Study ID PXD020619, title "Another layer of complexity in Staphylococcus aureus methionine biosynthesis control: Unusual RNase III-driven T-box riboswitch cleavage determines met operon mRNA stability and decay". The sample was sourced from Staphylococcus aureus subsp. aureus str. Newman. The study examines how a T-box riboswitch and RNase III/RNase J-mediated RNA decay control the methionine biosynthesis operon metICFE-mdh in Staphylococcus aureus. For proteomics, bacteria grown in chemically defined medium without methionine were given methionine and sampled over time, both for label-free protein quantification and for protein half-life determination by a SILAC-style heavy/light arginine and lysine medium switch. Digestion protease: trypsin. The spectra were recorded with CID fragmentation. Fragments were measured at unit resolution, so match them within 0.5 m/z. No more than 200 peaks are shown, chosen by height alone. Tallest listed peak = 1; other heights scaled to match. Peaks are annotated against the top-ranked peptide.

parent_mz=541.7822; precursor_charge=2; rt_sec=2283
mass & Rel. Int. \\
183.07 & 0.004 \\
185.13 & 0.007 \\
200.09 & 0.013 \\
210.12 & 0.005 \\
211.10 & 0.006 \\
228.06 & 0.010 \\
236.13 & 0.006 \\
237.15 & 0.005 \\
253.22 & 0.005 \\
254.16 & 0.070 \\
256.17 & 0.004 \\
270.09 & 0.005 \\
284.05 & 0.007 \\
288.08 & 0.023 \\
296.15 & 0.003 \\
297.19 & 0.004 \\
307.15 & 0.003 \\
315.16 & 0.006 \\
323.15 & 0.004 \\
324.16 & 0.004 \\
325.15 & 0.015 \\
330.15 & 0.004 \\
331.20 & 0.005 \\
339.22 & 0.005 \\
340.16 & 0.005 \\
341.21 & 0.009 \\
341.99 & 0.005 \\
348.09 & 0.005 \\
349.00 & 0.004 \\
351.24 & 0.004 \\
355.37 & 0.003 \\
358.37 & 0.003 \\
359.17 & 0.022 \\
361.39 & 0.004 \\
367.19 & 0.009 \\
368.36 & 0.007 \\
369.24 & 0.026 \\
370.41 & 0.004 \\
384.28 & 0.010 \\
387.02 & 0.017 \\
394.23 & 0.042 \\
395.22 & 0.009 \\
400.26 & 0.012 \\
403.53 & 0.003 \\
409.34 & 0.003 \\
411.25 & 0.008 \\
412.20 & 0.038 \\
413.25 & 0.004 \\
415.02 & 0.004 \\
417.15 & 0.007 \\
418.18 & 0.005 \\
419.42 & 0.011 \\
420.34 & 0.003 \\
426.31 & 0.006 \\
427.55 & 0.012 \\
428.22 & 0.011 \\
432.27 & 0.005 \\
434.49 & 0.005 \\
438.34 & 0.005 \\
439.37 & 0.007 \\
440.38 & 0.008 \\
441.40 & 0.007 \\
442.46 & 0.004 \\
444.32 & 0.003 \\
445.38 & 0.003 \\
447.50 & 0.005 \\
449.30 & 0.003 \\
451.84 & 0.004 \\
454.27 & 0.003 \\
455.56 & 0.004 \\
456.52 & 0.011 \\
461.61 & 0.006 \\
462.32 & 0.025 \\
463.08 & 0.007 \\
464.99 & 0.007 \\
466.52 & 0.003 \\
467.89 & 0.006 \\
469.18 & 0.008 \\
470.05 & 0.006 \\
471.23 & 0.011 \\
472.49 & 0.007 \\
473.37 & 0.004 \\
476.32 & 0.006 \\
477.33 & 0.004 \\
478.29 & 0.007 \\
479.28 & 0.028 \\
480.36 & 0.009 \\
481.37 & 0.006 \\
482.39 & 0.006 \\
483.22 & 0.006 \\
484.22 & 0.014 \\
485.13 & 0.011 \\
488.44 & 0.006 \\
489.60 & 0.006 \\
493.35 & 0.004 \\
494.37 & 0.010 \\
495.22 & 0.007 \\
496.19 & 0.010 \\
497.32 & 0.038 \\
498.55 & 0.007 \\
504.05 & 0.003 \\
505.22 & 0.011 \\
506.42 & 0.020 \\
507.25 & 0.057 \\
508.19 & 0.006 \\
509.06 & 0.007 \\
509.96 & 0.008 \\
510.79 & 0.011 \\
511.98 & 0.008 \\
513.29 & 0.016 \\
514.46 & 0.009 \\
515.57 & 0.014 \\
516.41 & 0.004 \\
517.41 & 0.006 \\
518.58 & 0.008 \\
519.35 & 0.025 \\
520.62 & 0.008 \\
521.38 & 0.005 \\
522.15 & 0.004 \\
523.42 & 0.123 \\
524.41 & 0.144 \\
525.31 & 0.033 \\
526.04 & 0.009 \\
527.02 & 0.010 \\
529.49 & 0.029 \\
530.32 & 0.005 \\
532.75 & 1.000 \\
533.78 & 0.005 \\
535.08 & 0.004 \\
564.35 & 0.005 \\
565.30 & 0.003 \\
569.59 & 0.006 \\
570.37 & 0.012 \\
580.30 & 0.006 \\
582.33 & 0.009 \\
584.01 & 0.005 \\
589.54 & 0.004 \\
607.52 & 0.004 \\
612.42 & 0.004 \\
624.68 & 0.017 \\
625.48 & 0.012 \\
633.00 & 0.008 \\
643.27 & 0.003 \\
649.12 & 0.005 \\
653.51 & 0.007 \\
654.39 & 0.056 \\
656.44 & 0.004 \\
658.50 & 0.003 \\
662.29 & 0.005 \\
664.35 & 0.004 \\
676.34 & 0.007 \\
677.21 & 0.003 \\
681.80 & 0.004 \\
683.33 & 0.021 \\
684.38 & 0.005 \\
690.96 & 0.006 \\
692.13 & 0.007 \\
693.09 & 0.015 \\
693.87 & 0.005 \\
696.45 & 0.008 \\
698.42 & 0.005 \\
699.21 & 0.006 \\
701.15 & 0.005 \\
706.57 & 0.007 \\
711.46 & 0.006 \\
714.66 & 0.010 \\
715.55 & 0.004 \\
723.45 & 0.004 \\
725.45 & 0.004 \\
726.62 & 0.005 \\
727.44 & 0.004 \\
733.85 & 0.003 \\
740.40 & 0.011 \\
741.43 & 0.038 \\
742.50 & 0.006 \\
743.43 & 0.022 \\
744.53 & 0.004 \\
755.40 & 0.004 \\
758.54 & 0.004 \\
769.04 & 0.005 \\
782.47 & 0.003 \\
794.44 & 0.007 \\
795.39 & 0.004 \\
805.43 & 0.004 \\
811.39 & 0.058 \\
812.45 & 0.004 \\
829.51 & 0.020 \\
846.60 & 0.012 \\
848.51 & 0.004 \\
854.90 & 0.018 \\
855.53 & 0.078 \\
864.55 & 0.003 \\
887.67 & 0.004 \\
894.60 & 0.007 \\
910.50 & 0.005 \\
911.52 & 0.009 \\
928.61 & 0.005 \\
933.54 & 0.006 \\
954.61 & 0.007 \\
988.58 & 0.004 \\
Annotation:
| m/z | ion |
|---|---|
| 254.16 | y2 +VK[+8.0142] |
| 369.24 | y3 +D |
| 654.39 | y6 +LGD |
| 741.43 | y7 +S |
| 855.53 | y8 +N |
| 523.42 | y5-H2O |
| 412.20 | b4-NH3 |
| 524.41 | b5-H2O |
| 811.39 | b8-H2O |
| 532.75 | precursor-H2O++ |
| 370.41 | y3 iso1 |
| 413.25 | b4-NH3 iso1 |
| 742.50 | y7 iso1 |
| 812.45 | b8-H2O iso1 |
Peptide candidates:
#1 QVNSLGDDVK[+8.0142], 99%
Chemical formula: C38[13C]6H75N11[15N]2O18
Calculated mass: 1081.5495 Da
Mass error: +0.3 ppm
Backbone bonds with an ion: 5 of 9
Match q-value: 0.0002
Neutral mass: 1081.550 Da
Residues whose order the peaks leave open: Q1-V2, L5-D7, V9-K10